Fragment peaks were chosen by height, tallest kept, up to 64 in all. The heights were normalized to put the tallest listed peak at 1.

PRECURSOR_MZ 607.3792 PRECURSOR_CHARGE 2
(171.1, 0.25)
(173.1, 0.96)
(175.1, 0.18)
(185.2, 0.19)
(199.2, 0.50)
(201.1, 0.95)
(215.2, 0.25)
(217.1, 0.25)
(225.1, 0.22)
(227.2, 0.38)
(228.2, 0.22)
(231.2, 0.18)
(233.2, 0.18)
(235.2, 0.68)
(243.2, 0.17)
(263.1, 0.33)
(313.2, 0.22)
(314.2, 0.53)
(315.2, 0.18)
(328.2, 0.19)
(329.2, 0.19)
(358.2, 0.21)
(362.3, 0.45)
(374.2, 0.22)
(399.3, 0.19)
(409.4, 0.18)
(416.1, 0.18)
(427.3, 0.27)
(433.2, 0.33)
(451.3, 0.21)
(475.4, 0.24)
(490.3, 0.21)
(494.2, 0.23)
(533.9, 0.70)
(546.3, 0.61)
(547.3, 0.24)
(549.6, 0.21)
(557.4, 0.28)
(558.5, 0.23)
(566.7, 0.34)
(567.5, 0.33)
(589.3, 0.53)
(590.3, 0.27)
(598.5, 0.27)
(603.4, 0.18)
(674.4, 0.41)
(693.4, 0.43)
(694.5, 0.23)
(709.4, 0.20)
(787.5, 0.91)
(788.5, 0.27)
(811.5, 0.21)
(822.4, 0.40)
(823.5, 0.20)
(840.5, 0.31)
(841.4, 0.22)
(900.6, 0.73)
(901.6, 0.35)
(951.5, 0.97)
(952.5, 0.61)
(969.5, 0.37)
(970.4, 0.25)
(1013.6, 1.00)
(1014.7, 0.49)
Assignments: a2 at 173.1; b2 at 201.1; b3 at 314.2; y3 at 362.3; a4 at 399.3; b4-18 at 409.4; b4 at 427.3; y4 at 475.4; y5 at 546.3; y5 iso1 at 547.3; p-18^2 at 598.5; y6 at 674.4; y7 at 787.5; y7 iso1 at 788.5; y8 at 900.6; y8 iso1 at 901.6; y9 at 1013.6; y9 iso1 at 1014.7
Likeliest peptide: TVLLLQAISQK (99%)
Monoisotopic mass: 1212.7442 Da | Precursor error: -0.3 ppm | Matched intensity: 40% | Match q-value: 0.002 | Precursor neutral mass: 1212.744 Da

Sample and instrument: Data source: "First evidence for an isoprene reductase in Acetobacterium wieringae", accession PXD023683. Sample details: organism: enrichment culture (Acetobacterium wieringae and Comamonas sp.); material: cells; medium: H2/bicarbonate minimal medium; treatment: isoprene; time: 10 days. Proteolytic enzyme: trypsin. Instrument used: Orbitrap Fusion Lumos. Fragmentation used: HCD. MS2 resolution: low (0.5 m/z tolerance).